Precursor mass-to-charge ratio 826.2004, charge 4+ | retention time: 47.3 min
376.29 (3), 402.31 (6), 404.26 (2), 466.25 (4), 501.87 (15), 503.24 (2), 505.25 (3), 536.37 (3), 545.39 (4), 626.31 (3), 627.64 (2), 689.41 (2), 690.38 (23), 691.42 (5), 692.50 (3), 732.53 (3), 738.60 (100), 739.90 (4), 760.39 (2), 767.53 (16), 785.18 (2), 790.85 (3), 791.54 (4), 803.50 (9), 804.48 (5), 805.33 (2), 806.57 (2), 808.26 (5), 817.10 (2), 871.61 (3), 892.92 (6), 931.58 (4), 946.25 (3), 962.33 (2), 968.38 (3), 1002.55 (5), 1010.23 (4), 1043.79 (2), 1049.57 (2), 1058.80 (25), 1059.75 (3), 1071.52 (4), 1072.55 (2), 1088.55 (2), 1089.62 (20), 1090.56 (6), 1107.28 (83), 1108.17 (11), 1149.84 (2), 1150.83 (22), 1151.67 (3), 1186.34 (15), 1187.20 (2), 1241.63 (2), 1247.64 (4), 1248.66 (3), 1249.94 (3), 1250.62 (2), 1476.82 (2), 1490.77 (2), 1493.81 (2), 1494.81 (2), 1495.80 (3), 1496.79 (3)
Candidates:
  [TMTpro]-AEGQLQASPPGAAEGHLEK[TMTpro]PVPEPQR, 99%
Modified residues: a TMTpro tag on the N-terminus and a TMTpro tag on K19 | Precursor mass error: +0.4 ppm | Intensity explained: 74% | Bond coverage: 11 of 25 | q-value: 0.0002 | Measured neutral mass: 3300.772 Da
Peak annotations: y18+++ at 738.60; y18++ at 1107.28; y17++ at 1058.80; b4 at 690.38; y19++ at 1150.83; b8 at 1089.62; y19+++ at 767.53; b7++ at 501.87; y20++ at 1186.34; b5 at 803.50; b8 13C at 1090.56; b7 at 1002.55; b4 13C at 691.42; b6 at 931.58; y16++ at 1010.23; b8-H2O at 1071.52; b2 at 505.25; y5 at 626.31; b1 at 376.29; y14++ at 946.25

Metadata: Material from Homo sapiens was analysed. Experimental condition: material: retina (macular punch inferior to fovea); mixed in multiplex: post-mortem interval 12 h and 18 h, 7 donors; fraction: high pH fraction 21% acetonitrile. The protease used was trypsin. These are CID spectra acquired on Orbitrap Eclipse. Expect fragment mass errors of up to 0.5 m/z.